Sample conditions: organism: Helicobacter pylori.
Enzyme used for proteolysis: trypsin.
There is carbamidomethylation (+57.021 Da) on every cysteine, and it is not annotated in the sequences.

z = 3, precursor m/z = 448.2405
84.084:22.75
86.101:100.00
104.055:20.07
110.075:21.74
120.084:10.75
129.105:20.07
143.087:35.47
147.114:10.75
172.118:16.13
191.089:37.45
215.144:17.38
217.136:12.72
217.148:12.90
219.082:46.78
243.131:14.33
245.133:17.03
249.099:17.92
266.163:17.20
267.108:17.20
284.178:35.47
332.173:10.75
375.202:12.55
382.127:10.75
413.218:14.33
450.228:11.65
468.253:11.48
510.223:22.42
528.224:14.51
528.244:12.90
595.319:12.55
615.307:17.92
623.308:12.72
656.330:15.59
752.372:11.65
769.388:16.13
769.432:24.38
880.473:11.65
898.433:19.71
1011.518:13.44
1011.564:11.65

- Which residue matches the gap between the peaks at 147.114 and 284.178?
  A gap of 137.064 fits histidine (H), residue mass 137.059.

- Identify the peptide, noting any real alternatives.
  LSMLEIKDEHK
Assignment confidence: confident, 99%

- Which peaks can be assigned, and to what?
  147.114 = y(1), 284.178 = y(2), 413.218 = y(3), 528.244 = y(4), 656.330 = y(5), 769.432 = y(6), 1011.564 = y(8), 615.307 = y(10)^2, 332.173 = b(3), 266.163 = y(2)-H2O, 510.223 = y(4)-H2O, 880.473 = y(7)-H2O, 104.055 = imm. M, 110.075 = imm. H

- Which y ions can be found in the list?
  y1, y2, y3, y4, y5, y6, y8 and y10.

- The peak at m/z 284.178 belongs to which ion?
  Assignment for m/z 284.178: y(2), i.e. the last 2 residues (HK), charge 1+.

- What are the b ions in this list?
  b3.